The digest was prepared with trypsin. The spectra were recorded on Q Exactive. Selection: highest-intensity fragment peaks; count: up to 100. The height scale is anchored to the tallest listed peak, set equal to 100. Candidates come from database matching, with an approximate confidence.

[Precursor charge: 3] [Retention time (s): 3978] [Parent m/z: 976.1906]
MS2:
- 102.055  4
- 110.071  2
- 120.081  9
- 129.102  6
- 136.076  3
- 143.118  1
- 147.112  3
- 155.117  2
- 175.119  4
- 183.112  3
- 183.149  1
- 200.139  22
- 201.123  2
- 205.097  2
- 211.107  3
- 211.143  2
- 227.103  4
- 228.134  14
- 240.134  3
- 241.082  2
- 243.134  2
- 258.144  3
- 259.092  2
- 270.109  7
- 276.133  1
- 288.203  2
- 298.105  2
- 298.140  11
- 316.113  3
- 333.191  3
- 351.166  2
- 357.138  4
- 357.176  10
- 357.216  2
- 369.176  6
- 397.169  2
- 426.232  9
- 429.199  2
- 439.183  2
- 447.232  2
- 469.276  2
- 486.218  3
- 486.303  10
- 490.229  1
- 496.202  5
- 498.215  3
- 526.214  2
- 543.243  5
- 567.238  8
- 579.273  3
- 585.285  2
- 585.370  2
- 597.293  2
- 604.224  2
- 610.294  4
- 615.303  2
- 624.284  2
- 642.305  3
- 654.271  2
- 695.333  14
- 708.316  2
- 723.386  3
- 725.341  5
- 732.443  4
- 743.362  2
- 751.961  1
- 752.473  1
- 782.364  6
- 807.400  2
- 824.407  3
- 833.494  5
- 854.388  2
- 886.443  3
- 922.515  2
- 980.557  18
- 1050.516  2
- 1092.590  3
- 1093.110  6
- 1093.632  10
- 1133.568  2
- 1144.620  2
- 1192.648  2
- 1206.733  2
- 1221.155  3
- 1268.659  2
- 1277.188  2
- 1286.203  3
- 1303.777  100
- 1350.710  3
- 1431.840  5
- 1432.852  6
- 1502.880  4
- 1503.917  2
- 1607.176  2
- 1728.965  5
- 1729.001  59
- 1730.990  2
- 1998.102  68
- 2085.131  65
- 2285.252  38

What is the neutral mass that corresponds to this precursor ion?
Neutral mass: 2925.550 Da; formula: (m/z − 1.00728) × 3.

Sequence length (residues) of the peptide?
The peptide has 27 residues.

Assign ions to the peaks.
175.119: y1 +R, 288.203: y2 +L, 486.303: y4 +PT, 585.370: y5 +V, 732.443: y6 +F, 833.494: y7 +T, 980.557: y8 +F, 1093.632: y9 +I, 1206.733: y10 +L, 1303.777: y11 +P, 751.961: y13^2 +AK, 1729.001: y15 +PE, 922.515: y16^2 +D, 1998.102: y18 +PG, 2085.131: y19 +S, 1092.590: y20^2 +V, 2285.252: y21 +T, 1192.648: y22^2 +V, 228.134: b2 +NL, 357.176: b3 +E, 486.218: b4 +E, 543.243: b5 +G, 642.305: b6 +V, 743.362: b7 +T, 469.276: y4-NH3, 1277.188: y24-NH3^2, 211.107: b2-NH3, 526.214: b5-NH3, 725.341: b7-H2O, 824.407: b8-H2O, 200.139: a2, 183.112: internal-VT-H2O, 183.149: internal-PL-CO, 201.123: internal-VT, 211.143: internal-PL, 227.103: internal-PE, 240.134: internal-GVT-H2O, 241.082: internal-EE-H2O, 243.134: internal-LE, 258.144: internal-GVT, 259.092: internal-EE, 270.109: internal-PGD, 298.105: internal-EEG-H2O, 298.140: internal-PEA, 316.113: internal-EEG, 357.138: internal-SPGD, 426.232: internal-PEAK, 429.199: internal-LEEG, 496.202: internal-PGDPE, 567.238: internal-PGDPEA, 102.055: Imm-E, 120.081: Imm-F

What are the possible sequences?
  NLEEGVTVSPGDPEAKPLIFTFVPTLR, probability 99%
Likely also present: FGIGDGNLQYYLYNWK [z=2] - 147.112: y1, 205.097: b2, 333.191: y2, 447.232: y3, 490.229: b5, 610.294: y4, 723.386: y5, 886.443: y6